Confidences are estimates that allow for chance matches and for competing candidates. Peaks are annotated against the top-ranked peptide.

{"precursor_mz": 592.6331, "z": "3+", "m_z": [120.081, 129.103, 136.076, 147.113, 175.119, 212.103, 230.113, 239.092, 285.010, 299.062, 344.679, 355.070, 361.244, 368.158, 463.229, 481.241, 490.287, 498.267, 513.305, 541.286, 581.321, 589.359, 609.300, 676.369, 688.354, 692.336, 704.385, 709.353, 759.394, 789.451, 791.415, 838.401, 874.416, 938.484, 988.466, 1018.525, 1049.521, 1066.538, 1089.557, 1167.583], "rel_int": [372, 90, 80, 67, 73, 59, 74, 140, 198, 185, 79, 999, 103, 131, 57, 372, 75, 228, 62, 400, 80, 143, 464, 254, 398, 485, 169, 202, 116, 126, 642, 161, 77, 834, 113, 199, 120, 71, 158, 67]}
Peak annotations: 147.113 [y1] | 361.244 [y3] | 490.287 [y4] | 589.359 [y5] | 704.385 [y6] | 791.415 [y7] | 938.484 [y8] | 1066.538 [y9] | 1167.583 [y10] | 368.158 [b3] | 481.241 [b4] | 609.300 [b5] | 838.401 [b7] | 129.103 [y1-H2O] | 1049.521 [y9-NH3] | 463.229 [b4-H2O] | 692.336 [b6-H2O] | 212.103 [internal QT-H2O] | 230.113 [internal QT] | 120.081 [immonium F]
ID: HTELQTQFSDVETLK (99%)
Molecular formula: C77H122N20O28
Share of listed intensity explained: 52%
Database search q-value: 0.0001
From protein: Bystin (LOC113492674, A0A7E5VCQ9)
Order not shown by the fragments: H1-E3, T13-L14

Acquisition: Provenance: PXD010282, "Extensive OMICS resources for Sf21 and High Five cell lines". Organisms in this study: Spodoptera frugiperda and Trichoplusia ni. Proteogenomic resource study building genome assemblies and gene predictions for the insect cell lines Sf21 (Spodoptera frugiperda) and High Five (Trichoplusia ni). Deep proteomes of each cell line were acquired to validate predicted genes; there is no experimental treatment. Recorded for this sample: strain: High Five; material: cells; extract: tryptic peptides, high pH reversed-phase prefractionated; method: MaxQuant Andromeda peak list, HCD FTMS. Protein cleavage by trypsin. These are deconvoluted peaks, so an ion of higher charge, the precursor included, can appear at its 1+ m/z.